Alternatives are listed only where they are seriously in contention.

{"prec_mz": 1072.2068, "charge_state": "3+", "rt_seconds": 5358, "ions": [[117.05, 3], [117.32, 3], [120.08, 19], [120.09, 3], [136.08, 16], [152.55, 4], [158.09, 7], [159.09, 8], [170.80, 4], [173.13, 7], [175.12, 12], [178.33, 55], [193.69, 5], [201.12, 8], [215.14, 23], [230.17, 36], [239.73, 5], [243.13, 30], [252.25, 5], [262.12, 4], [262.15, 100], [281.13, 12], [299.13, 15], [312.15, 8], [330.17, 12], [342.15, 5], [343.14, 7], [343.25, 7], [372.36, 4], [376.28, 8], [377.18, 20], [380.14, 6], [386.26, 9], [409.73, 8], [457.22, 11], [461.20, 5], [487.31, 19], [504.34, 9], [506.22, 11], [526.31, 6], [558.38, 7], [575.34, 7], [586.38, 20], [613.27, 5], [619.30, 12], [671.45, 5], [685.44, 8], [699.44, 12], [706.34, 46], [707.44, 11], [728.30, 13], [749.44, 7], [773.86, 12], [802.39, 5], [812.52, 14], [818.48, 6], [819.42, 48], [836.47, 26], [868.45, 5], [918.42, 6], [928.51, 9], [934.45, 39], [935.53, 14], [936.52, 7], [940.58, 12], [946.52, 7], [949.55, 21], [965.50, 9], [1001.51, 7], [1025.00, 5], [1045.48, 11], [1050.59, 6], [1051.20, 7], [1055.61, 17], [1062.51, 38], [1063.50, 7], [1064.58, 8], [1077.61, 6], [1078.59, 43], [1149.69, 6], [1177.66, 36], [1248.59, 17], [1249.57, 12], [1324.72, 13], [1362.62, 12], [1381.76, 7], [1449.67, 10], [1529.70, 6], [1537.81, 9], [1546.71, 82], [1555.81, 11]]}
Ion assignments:
* 175.12 = y1+ +R
* 262.15 = y2+ +S
* 377.18 = y3+ +D
* 506.22 = y4+ +E
* 619.30 = y5+ +L
* 706.34 = y6+ +S
* 819.42 = y7+ +I
* 934.45 = y8+ +D
* 1062.51 = y9+ +Q
* 1248.59 = y10+ +W
* 1362.62 = y11+ +N
* 1449.67 = y12+ +S
* 1546.71 = y13+ +P
* 773.86 = y13++
* 243.13 = b2+ +LE
* 330.17 = b3+ +S
* 949.55 = b6+ +YVK(+229.16)
* 1078.59 = b7+ +E
* 1177.66 = b8+ +V
* 1324.72 = b9+ +F
* 1381.76 = b10+ +G
* 1555.81 = b12+ +SS
* 158.09 = y1-NH3+
* 802.39 = y7-NH3+
* 1045.48 = y9-NH3+
* 1529.70 = y13-NH3+
* 312.15 = b3-H2O+
* 1537.81 = b12-H2O+
* 215.14 = a2+
* 173.13 = int(SL-CO)
* 201.12 = int(SL)
* 281.13 = int(PSN-H2O)
* 299.13 = int(PSN)
* 380.14 = int(ESY)
* 487.31 = int(K(+229.16)E)
* 586.38 = int(VK(+229.16)E)
* 613.27 = int(PSNWQ)
* 685.44 = int(VK(+229.16)EV)
* 728.30 = int(PSNWQD)
* 749.44 = int(YVK(+229.16)E)
* 120.08 = immonium F
* 136.08 = immonium Y
* 159.09 = immonium W
* 230.17 = whole tag
Peptide: LESYVK(+229.16)EVFGSSLPSNWQDISLEDSR (confidence 0.99)
Molecular formula: C140[13C]4H221N34[15N]O48; Theoretical neutral mass: 3213.6033 Da; Precursor mass error: -1.5 ppm; Bond coverage: 21 of 25; Organism: Homo sapiens; Precursor neutral mass: 3213.599 Da; Order not fixed by the main ion series: L1-E2, Y4-K6

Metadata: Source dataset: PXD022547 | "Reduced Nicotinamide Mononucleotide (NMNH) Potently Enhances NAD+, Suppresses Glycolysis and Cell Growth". The material is from Homo sapiens. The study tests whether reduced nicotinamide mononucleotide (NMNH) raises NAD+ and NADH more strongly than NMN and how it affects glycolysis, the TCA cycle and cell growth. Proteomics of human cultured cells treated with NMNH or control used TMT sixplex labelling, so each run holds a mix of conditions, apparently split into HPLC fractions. Recorded for this sample: material: cultured cells. Enzyme: trypsin. MS/MS on Orbitrap Fusion Lumos, fragmentation by HCD.